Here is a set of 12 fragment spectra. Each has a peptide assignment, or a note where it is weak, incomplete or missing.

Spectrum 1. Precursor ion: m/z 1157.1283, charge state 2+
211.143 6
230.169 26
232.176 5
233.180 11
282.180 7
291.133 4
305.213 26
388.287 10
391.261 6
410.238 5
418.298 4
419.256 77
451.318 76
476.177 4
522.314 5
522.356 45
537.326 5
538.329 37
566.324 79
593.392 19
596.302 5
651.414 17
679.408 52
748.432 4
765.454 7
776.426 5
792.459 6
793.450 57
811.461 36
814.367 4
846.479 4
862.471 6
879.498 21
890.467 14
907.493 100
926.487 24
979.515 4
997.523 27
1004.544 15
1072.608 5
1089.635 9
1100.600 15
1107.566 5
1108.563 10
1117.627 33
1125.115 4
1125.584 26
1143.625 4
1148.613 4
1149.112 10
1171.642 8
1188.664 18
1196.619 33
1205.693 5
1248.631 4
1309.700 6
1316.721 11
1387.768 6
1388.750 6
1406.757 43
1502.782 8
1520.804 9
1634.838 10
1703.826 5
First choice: (tmtpro)-NFINNPLAQADW(diox)AAK(tmtpro)
Probability correct: 90%
Could also be: -
Fragment matches: 907.49 (b5); 566.32 (b2); 419.26 (b1); 451.32 (y1); 793.45 (b4); 679.41 (b3); 522.36 (y2); 1406.76 (y10); 538.33 (a2); 811.46 (y4); 1117.63 (b7); 1196.62 (y8); 997.52 (y6); 1125.58 (y7); 305.21 (whole tag); 926.49 (y5); 879.50 (a5); 593.39 (y3); 1188.66 (b8); 651.41 (a3); 1004.54 (b6); 1100.60 (b7-NH3); 890.47 (b5-NH3); 1316.72 (b9); 1108.56 (y7-NH3); 1634.84 (y12); 1149.11 (prec-NH3++ isotope); 1089.64 (a7); 1520.80 (y11); 1171.64 (b8-NH3); 1502.78 (b11); 765.45 (a4); 282.18 (int PLA); 391.26 (a1); 1388.75 (y10-H2O); 1309.70 (y9); 1387.77 (b10); 211.14 (int PL); 410.24 (int PLAQ); 1107.57 (y7-H2O); 596.30 (int PLAQAD); 776.43 (b4-NH3); 1703.83 (b12-NH3); 1148.61 (prec-NH3++); 476.18 (int ADW(diox)A); 979.52 (y6-H2O)

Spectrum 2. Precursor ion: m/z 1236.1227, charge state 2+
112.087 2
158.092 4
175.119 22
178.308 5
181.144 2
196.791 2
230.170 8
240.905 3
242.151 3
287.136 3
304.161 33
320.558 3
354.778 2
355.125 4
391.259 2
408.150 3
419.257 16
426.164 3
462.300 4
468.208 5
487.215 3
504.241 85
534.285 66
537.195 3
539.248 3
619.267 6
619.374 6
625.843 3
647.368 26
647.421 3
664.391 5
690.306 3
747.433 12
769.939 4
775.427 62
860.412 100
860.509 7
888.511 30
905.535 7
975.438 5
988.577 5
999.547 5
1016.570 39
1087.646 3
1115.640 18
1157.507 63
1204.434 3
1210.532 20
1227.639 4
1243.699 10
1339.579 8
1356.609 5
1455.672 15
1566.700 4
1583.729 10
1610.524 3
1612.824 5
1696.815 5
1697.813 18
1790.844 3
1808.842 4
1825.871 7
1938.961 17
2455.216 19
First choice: (tmtpro)-NDLQLQVQAE(-h2o)ADGLADAEER
Probability correct: 85%
Could also be: something else (15%)
Fragment matches: 860.41 (y8); 504.24 (y4); 534.29 (b2); 1157.51 (y11); 775.43 (b4); 1016.57 (b6); 304.16 (y2); 888.51 (b5); 647.37 (b3); 175.12 (y1); 1210.53 (y12-H2O); 1115.64 (b7); 419.26 (b1); 1455.67 (y14); 747.43 (a4); 1243.70 (b8); 1583.73 (y15); 1339.58 (y13-NH3); 619.27 (y5); 619.37 (a3); 988.58 (a6); 1696.82 (y16); 999.55 (b6-NH3); 975.44 (y9); 1356.61 (y13); 1566.70 (y15-NH3); 355.13 (int E(-h2o)ADG); 158.09 (y1-NH3); 487.22 (y4-NH3); 1087.65 (a7); 242.15 (int LQ); 690.31 (y6); 287.14 (y2-NH3); 391.26 (a1); 112.09 (imm. R-NH3)

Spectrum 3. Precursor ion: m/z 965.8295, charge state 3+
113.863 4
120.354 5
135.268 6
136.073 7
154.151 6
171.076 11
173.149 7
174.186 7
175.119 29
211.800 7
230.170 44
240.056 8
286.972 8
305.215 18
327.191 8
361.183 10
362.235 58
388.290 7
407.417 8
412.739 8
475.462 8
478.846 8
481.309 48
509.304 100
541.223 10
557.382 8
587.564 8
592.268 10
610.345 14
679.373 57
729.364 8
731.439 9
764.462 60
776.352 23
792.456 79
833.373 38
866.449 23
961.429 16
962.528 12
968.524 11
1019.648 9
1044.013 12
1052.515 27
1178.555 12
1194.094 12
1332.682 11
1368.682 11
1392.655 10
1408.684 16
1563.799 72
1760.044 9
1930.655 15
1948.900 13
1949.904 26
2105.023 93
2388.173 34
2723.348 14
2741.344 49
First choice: (tmtpro)-GFP(ox)GLP(ox)GPSGEP(ox)GK(tmtpro)QGPSGSSGER
Probability correct: 75%
Could also be: something else (25%)
Fragment matches: 509.30 (b2); 792.46 (b5); 1563.80 (y13); 764.46 (a5); 362.24 (b1); 679.37 (b4); 481.31 (a2); 833.37 (y9); 175.12 (y1); 1052.52 (y19++); 776.35 (y8); 305.22 (whole tag); 961.43 (y10); 1194.09 (y22++); 962.53 (b7); 1332.68 (b11); 171.08 (int P(ox)G); 361.18 (y3); 541.22 (int P(ox)GPSGE); 592.27 (y6); 731.44 (int P(ox)GK(tmtpro)Q)

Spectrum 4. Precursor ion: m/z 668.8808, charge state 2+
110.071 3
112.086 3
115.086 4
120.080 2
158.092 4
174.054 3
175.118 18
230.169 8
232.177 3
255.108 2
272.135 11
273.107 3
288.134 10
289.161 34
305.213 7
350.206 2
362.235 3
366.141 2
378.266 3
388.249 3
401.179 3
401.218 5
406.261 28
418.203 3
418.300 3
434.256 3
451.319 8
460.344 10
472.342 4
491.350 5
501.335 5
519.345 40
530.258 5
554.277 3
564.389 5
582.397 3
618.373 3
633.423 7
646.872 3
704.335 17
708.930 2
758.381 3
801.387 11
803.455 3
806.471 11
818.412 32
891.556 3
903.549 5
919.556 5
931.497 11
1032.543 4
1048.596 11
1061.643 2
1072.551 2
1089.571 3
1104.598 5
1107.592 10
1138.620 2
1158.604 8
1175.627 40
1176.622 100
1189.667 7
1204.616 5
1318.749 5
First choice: (tmtpro)-TIPW(kyn)LENR
Probability correct: 90%
Could also be: -
Fragment matches: 519.35 (b2); 289.16 (y2); 818.41 (y6); 406.26 (b1); 175.12 (y1); 704.34 (y5-NH3); 801.39 (y6-NH3); 1048.60 (b6); 931.50 (y7); 272.14 (y2-NH3); 806.47 (b4); 288.13 (int PW(kyn)); 305.21 (whole tag); 491.35 (a2); 530.26 (int PW(kyn)LE); 401.22 (int IPW(kyn)); 919.56 (b5); 501.34 (b2-H2O); 158.09 (y1-NH3); 891.56 (a5); 112.09 (imm. R-NH3); 401.18 (y3-NH3); 418.20 (y3); 378.27 (a1)

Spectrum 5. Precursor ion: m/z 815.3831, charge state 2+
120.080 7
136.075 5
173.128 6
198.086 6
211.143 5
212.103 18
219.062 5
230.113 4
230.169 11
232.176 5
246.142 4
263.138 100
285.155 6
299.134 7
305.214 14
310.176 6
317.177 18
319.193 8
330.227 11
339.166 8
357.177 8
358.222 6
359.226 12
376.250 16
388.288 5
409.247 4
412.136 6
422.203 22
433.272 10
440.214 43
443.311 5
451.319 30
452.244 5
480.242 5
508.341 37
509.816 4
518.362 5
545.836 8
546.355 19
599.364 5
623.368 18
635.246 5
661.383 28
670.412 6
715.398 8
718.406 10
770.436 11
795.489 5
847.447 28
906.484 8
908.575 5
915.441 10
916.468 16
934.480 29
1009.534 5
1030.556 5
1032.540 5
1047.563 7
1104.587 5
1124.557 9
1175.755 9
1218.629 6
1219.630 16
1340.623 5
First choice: [+304.2071]-AGIDGESIGNC[+45.9877]PF
Probability correct: 90%
Could also be: -
Fragment matches: 263.14 (y2); 934.48 (b7); 847.45 (b6); 661.38 (b4); 546.36 (b3); 916.47 (b7-H2O); 376.25 (b1); 305.21 (whole tag); 433.27 (b2); 718.41 (b5); 906.48 (a7); 1047.56 (b8); 120.08 (imm. F); 285.16 (int IGN); 412.14 (y3); 1218.63 (b10); 1104.59 (b9); 518.36 (a3)

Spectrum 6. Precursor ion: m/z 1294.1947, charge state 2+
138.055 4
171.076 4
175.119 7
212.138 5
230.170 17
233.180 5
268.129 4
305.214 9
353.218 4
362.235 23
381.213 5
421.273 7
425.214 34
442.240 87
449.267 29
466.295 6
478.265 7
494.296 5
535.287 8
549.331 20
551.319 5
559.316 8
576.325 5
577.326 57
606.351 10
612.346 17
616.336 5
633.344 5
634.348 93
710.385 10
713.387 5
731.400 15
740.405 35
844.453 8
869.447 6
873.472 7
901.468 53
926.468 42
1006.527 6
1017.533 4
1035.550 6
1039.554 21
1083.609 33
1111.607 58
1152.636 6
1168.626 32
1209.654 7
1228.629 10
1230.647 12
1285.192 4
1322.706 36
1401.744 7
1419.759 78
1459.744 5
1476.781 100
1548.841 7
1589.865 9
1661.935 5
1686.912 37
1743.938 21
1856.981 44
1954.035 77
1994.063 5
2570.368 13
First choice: (tmtpro)-GSQGPP(ox)GPIGPP(ox)GLIGEQGIP(ox)GPR
Probability correct: 70%
Could also be: something else (30%)
Fragment matches: 1476.78 (y15); 634.35 (b4); 442.24 (y4); 1419.76 (y14); 1954.04 (y20); 1111.61 (b9); 577.33 (b3); 901.47 (b7); 1856.98 (y19); 926.47 (y9); 1686.91 (y17); 1322.71 (y13); 740.41 (y7); 425.21 (y4-NH3); 1083.61 (a9); 1168.63 (b10); 449.27 (b2); 362.24 (b1); 1039.55 (y10); 1743.94 (y18); 549.33 (a3); 612.35 (y6); 731.40 (b5); 606.35 (a4); 710.39 (y14++); 1589.87 (y16); 305.21 (whole tag); 535.29 (int PP(ox)GPIG); 559.32 (b3-H2O); 844.45 (b6); 421.27 (a2); 1401.74 (y14-H2O); 478.27 (int PP(ox)GPI); 1209.65 (y12); 873.47 (a7); 175.12 (y1); 1548.84 (b14); 1152.64 (y11); 869.45 (y8); 1459.74 (y15-NH3); 616.34 (b4-H2O); 713.39 (b5-H2O); 494.30 (int PP(ox)GLI); 551.32 (int PP(ox)GLIG); 381.21 (int P(ox)GPI); 1285.19 (prec-H2O++); 171.08 (int P(ox)G); 268.13 (int GPP(ox))

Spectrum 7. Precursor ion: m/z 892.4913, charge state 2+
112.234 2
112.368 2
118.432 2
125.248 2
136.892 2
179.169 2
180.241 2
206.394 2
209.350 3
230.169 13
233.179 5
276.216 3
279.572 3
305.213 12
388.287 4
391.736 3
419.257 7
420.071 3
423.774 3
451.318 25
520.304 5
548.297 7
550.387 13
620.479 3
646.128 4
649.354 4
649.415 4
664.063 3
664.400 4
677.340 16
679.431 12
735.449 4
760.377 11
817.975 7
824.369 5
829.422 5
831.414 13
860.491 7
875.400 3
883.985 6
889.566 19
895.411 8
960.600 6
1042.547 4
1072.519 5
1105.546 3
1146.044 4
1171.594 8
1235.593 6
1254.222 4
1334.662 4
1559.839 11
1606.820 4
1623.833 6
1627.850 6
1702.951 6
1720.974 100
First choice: (tmtpro)-NEEM(ox)APIEVK(tmtpro)
Probability correct: 99%
Could also be: -
Fragment matches: 451.32 (y1); 889.57 (y5); 677.34 (b3); 831.41 (b5-CH4SO); 550.39 (y2); 305.21 (whole tag); 679.43 (y3); 760.38 (b4-CH4SO); 895.41 (b5); 419.26 (b1); 548.30 (b2); 860.49 (prec-CH4SO++); 960.60 (y6); 824.37 (b4); 520.30 (a2); 1105.55 (b7)

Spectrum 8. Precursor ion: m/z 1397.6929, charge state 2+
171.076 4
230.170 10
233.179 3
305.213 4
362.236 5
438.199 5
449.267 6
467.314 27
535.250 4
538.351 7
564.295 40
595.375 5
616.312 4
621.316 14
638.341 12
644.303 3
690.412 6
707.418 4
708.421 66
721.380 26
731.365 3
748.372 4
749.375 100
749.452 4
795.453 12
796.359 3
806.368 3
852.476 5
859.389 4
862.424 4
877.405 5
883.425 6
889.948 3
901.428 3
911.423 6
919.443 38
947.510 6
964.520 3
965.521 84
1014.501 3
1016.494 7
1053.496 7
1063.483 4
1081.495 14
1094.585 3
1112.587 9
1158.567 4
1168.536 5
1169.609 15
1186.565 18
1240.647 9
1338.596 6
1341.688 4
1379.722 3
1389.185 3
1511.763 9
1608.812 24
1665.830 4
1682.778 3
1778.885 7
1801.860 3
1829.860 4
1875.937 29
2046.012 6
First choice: no confident match

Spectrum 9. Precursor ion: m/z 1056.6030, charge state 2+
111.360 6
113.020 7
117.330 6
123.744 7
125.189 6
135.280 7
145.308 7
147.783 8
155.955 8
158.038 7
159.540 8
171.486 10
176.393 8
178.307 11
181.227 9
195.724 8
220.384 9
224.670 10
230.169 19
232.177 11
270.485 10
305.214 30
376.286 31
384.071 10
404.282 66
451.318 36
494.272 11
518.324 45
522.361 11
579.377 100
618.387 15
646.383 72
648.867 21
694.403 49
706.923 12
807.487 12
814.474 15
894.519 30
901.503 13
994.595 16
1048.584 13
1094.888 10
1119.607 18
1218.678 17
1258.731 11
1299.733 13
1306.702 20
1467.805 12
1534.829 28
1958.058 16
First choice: (tmtpro)-VNQPASFAVSLN(deam)GAK(tmtpro)
Probability correct: 99%
Could also be: -
Fragment matches: 579.38 (y3); 646.38 (b3); 404.28 (b1); 694.40 (y4); 518.32 (b2); 451.32 (y1); 376.29 (a1); 894.52 (y6); 305.21 (whole tag); 1119.61 (b8); 1218.68 (b9); 618.39 (a3); 814.47 (b5); 901.50 (b6); 807.49 (y5); 522.36 (y2)

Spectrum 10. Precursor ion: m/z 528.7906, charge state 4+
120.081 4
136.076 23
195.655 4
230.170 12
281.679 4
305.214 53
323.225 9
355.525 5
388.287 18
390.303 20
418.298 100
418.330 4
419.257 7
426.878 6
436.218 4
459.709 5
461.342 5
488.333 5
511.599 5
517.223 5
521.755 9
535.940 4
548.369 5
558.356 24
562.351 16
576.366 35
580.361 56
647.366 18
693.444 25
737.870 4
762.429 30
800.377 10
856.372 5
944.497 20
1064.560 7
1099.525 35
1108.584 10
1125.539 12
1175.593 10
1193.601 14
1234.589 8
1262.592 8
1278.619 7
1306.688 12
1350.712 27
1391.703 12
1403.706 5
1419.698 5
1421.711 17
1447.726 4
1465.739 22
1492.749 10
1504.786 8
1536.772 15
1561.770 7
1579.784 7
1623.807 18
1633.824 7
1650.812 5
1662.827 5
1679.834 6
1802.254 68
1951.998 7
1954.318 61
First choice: (tmtpro)-LASADIETYLLEK(tmtpro) with a calcium ion in place of two protons (+37.947 Da) (unlocalised)
Probability correct: 90%
Could also be: -
Fragment matches: 418.30 (b1); 580.36 (y2); 305.21 (whole tag); 576.37 (b3); 762.43 (b5); 1350.71 (y8); 693.44 (y3); 558.36 (b3-H2O); 136.08 (imm. Y); 1465.74 (y9); 390.30 (a1); 1623.81 (y11); 562.35 (y2-H2O); 1536.77 (y10); 1125.54 (b8-H2O); 1391.70 (a10); 461.34 (a2); 548.37 (a3); 1419.70 (b10); 281.68 (y2-H2O++); 1447.73 (y9-H2O)

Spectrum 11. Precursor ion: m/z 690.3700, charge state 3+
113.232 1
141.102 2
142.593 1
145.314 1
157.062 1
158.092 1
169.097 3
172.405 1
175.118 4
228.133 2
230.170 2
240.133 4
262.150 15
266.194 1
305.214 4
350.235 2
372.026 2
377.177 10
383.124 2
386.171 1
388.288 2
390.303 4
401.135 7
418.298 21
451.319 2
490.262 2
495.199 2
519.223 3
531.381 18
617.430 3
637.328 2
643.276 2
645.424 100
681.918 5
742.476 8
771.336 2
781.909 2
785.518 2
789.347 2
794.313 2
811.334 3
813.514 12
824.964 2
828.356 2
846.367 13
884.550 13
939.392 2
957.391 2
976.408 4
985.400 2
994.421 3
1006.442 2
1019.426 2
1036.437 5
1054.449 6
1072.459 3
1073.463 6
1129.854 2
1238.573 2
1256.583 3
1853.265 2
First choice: no peptide assigned

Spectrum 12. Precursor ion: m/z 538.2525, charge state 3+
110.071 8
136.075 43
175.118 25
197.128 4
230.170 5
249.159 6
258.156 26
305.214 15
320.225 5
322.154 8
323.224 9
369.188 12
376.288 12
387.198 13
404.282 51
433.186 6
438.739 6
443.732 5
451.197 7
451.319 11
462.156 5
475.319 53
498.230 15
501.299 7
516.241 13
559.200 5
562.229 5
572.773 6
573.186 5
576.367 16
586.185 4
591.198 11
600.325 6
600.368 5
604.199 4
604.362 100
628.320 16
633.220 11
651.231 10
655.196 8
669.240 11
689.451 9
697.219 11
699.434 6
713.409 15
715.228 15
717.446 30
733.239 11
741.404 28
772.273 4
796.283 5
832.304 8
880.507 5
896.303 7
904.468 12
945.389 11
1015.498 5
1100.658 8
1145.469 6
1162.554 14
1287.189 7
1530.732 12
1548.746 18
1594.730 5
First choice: no confident match

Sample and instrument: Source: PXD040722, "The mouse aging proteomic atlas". Material from Mus musculus was analysed. Proteins were proteolysed with trypsin. Note that the instrument was Orbitrap Fusion Lumos.